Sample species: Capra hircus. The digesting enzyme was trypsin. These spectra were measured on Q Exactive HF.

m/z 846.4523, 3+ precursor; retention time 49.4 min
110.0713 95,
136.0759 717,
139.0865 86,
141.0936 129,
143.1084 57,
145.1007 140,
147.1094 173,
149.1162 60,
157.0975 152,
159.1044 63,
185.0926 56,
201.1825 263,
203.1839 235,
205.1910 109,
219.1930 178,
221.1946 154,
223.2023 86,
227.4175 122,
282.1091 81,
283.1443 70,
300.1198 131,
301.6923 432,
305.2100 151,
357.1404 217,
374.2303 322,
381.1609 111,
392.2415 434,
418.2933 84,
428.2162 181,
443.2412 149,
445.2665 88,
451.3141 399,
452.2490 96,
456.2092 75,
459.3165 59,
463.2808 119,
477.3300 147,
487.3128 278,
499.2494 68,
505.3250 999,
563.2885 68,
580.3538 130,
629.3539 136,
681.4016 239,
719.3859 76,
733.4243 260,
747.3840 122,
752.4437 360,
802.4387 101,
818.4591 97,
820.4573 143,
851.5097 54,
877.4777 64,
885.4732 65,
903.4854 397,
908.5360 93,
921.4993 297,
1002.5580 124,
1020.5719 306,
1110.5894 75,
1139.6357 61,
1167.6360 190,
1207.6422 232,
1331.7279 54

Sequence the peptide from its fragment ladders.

Given a precursor m/z of 846.4523 and a charge of 3+, the neutral mass equals 2536.335 Da.

The y ladder begins at 19.018 (water plus a proton) and is read from the C-terminus:
y1 451.3141: +432.2963 = K(+304.21)
y2 580.3538: +129.0397 = E
y3 681.4016: +101.0478 = T
y4 752.4437: +71.0421 = A
y5 851.5097: +99.0660 = V
y6 908.5360: +57.0263 = G
y8 1110.5894: +202.0534 = a gap that could be D + S
y9 1207.6422: +97.0528 = P
Remainder from the last y ion to MH+: 1329.70 = unidentified residues

b-ion ladder, read starting at the N-terminus, from a single proton (1.007):
b1 392.2415: +391.2342 = S with the terminal +304.21
b2 505.3250: +113.0835 = L/I
b4 733.4243: +228.0993 = a gap that could be D + L/I, or E + V, or M + P, or N + N
b5 820.4573: +87.0330 = S
b6 921.4993: +101.0420 = T
b7 1020.5719: +99.0726 = V
b8 1167.6360: +147.0641 = F

Joining the ladders at b 1167.6360 and y 1207.6422: 163.07 = Y

Putting the steps together: (+304.21)-SL[228.0993]STVFYP[202.0534]GVATEK(+304.21). This is not a full sequence. L stands for leucine or isoleucine, which have the same mass.

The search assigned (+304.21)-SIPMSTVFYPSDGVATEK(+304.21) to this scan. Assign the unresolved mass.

228.0993: PM, 228.093 by calculation
202.0534: SD, 202.059 by calculation
Peptide mass: 2536.334 Da (calculated).

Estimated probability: 99%
Peak annotations: 505.33 [b2], 136.08 [imm Y], 392.24 [b1], 451.31 [y1], 903.49 [b6-H2O], 752.44 [y4], 1020.57 [b7], 921.50 [b6], 487.31 [b2-H2O], 733.42 [b4], 681.40 [y3], 1207.64 [y9], 357.14 [int PSDG], 1167.64 [b8], 157.10 [int GV], 305.21 [whole tag], 477.33 [a2], 820.46 [b5], 300.12 [int PSD], 580.35 [y2], 1002.56 [b7-H2O], 802.44 [b5-H2O], 908.54 [y6], 282.11 [int PSD-H2O], 1110.59 [y8], 456.21 [int PSDGV], 1139.64 [a8], 185.09 [int PS], 851.51 [y5]